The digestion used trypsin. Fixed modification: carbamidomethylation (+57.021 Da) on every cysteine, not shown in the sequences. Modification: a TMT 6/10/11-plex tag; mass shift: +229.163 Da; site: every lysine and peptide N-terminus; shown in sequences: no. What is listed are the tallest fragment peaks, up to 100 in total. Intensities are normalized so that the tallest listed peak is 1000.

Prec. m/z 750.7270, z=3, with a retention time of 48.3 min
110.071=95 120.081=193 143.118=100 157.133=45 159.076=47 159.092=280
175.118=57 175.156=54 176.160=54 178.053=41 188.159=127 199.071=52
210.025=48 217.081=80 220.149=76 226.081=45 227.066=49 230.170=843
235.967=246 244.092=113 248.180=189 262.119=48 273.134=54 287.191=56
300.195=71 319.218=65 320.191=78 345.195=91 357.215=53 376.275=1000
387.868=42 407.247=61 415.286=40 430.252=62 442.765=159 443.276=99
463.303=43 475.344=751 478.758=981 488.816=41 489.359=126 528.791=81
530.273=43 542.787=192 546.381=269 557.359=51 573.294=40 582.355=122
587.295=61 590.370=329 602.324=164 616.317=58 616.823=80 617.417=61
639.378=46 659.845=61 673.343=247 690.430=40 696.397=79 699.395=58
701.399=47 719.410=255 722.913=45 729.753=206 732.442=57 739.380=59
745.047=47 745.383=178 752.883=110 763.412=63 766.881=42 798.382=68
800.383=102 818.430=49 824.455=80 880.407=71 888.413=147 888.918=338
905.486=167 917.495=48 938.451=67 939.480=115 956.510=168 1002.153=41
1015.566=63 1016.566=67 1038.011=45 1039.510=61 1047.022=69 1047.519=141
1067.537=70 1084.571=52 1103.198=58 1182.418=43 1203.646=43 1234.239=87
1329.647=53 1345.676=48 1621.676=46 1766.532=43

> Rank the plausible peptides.
GGVRGGQDQFNWEDVK (near certain, 99%)

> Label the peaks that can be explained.
120.081: imm(F), 159.092: imm(W), 230.170: intact tag, 244.092: internal QD, 262.119: internal FN, 287.191: b1, 300.195: b4^2, 320.191: b5-NH3^2, 357.215: b6^2, 376.275: y1, 415.286: a3, 443.276: b3, 475.344: y2, 478.758: b8^2, 542.787: b9^2, 582.355: b4-NH3, 590.370: y3, 616.317: b10^2, 616.823: b10^2 isotope, 639.378: b5-NH3, 673.343: b11^2, 696.397: b6-NH3, 701.399: y4-H2O, 719.410: y4, 745.047: precursor-NH3^3, 824.455: b7-NH3, 888.413: b14^2, 905.486: y5, 939.480: b8-NH3, 956.510: b8, 1067.537: b9-NH3, 1084.571: b9, 1345.676: b11

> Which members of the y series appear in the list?
y1, y2, y3, y4 and y5.

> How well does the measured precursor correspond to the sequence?
Calculated m/z 750.7271 implies an error of -0.1 ppm.

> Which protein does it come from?
Multiple myeloma tumor-associated protein 2 (MMTAG2, Q9BU76), residues 7 to 22.